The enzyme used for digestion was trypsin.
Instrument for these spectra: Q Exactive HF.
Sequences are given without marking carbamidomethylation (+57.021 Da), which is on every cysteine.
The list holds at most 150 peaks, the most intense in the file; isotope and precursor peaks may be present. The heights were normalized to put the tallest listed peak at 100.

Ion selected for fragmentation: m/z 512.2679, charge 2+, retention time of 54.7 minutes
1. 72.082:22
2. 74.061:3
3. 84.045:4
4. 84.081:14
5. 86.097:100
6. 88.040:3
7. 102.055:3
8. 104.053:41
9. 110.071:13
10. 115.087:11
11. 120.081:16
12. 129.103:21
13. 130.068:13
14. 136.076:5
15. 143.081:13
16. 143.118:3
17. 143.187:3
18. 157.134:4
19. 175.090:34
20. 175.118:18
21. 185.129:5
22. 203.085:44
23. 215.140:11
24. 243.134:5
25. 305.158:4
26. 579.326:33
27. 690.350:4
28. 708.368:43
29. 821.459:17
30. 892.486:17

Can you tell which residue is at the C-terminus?
R (arginine).

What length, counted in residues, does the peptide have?
Its length is 9 residues.

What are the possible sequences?
MAIESAVFR 0.99

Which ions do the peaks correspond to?
72.082: imm V, 84.045: imm E-H2O, 86.097: imm L/I, 102.055: imm E, 104.053: imm M, 120.081: imm F, 157.134: int. AI-CO, 175.090: a2, 175.118: y1, 185.129: int. AI, 203.085: b2, 215.140: int. IE-CO, 243.134: int. IE, 305.158: y2-NH3, 579.326: y5, 690.350: y6-H2O, 708.368: y6, 821.459: y7, 892.486: y8

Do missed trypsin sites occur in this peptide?
It has none.

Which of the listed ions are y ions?
y1, y5, y6, y7 and y8.

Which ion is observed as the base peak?
The ion observed at m/z 86.097 is imm L/I. It represents the immonium ion of leucine or isoleucine.